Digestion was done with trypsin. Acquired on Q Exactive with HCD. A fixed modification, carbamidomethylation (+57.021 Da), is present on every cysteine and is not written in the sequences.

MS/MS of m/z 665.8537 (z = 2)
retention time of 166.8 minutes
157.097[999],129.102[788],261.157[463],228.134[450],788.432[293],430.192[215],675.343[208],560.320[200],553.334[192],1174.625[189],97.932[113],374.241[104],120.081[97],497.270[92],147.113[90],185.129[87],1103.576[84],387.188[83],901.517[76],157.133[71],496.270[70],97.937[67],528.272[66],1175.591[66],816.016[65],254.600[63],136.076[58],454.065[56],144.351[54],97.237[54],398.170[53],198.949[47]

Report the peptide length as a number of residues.
Number of residues: 11.

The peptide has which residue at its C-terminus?
K = lysine.

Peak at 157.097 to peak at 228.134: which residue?
The residue mass of alanine (A) is 71.037, which matches the gap of 71.037.

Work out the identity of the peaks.
147.11 (y1) | 261.16 (y2) | 374.24 (y3) | 560.32 (y4) | 675.34 (y5) | 788.43 (y6) | 901.52 (y7) | 1103.58 (y9) | 157.10 (b1) | 228.13 (b2) | 430.19 (b4) | 129.10 (a1) | 387.19 (int(ASDL))

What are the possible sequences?
[Carbamyl]-LASDLLDWINK (0.90)